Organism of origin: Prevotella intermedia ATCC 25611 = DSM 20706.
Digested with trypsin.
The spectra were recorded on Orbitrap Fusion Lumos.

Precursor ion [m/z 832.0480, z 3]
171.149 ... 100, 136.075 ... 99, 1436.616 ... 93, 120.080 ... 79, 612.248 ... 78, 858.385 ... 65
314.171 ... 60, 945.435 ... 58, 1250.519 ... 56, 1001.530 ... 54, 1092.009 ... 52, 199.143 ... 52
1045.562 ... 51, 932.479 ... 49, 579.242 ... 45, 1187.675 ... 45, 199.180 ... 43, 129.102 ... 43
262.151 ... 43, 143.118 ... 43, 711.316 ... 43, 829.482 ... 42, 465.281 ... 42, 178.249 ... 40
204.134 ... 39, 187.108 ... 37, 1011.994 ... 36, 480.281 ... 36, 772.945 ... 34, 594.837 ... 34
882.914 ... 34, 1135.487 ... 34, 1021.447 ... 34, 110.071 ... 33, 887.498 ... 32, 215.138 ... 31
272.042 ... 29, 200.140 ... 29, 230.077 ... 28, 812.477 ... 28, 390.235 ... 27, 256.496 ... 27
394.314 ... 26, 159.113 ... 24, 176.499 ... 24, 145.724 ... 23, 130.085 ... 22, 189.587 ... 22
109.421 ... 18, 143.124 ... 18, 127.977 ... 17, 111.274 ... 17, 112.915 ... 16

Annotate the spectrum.
mz,ion
204.134,y2 +GK
390.235,y4 +SV
612.248,y5 +C(cys)
711.316,y6 +V
858.385,y7 +F
1021.447,y8 +Y
1135.487,y9 +N
1250.519,y10 +D
1436.616,y12 +SV
199.143,b2 +VV
314.171,b3 +D
945.435,b9
129.102,y1-H2O
130.085,y1-NH3
187.108,y2-NH3
171.149,a2
230.077,int(DN)
120.080,imm(F)
136.075,imm(Y)

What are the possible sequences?
#1 VVDAAM(ox)DNLISVDNYFVC(cys)SVGK (fairly confident)

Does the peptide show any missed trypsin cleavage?
No site was missed.

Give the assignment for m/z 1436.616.
The peak at m/z 1436.616 comes from y12, that is, the last 12 residues (SVDNYFVCSVGK), charge 1+.

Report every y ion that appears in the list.
y2, y4, y5, y6, y7, y8, y9, y10 and y12.

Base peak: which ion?
Ion a2 is the peak at m/z 171.149: the first 2 residues (VV), charge 1+, minus CO.